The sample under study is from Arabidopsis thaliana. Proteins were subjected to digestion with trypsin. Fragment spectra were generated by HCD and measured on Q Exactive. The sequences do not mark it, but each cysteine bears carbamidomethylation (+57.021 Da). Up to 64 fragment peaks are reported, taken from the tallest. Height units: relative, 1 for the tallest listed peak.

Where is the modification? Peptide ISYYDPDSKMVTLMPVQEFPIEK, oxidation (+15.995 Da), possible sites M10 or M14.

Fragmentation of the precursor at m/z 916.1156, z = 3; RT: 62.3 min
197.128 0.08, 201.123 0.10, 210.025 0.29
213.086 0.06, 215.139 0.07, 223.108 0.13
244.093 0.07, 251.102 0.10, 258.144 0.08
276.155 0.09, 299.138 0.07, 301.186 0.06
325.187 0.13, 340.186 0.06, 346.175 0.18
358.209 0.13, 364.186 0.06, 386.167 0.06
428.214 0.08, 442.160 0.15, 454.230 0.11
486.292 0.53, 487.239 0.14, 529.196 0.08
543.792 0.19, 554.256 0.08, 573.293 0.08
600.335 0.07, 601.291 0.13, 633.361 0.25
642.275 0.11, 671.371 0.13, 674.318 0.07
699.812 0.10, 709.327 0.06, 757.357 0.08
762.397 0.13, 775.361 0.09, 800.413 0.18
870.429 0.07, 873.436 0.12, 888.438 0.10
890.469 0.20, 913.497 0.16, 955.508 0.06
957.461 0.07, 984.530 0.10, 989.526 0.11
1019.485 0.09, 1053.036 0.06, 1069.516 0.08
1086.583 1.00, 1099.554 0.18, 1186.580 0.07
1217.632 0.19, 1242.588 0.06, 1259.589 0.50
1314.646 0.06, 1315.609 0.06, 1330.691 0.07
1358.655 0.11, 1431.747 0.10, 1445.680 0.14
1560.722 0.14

The signal assigned to y10 at 1217.632, y11 at 1330.691 and y12 at 1431.747 is compatible with M10 and not with M14. M10 carries the modification: ISYYDPDSKM[Oxidation]VTLMPVQEFPIEK.

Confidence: secure
Fragment annotation: [(1086.58, "y9"), (486.29, "y4"), (633.36, "y5"), (890.47, "y7"), (1217.63, "y10"), (543.79, "y9^2"), (346.18, "b3-H2O"), (442.16, "internal YYD"), (223.11, "internal SY-CO"), (325.19, "internal PVQ"), (358.21, "internal FPI"), (762.40, "y6"), (873.44, "y7-NH3"), (989.53, "y8"), (642.28, "b5"), (454.23, "internal PVQE"), (1431.75, "y12"), (251.10, "internal SY"), (201.12, "b2"), (699.81, "b12-H2O^2"), (276.16, "y2"), (197.13, "internal PV"), (428.21, "internal PDSK"), (529.20, "internal SYYD"), (258.14, "y2-H2O"), (215.14, "internal TL"), (1330.69, "y11"), (674.32, "internal PDSKM[Oxidation]V"), (213.09, "internal DP"), (1315.61, "b11"), (364.19, "b3"), (340.19, "internal PIE"), (1053.04, "y18^2")]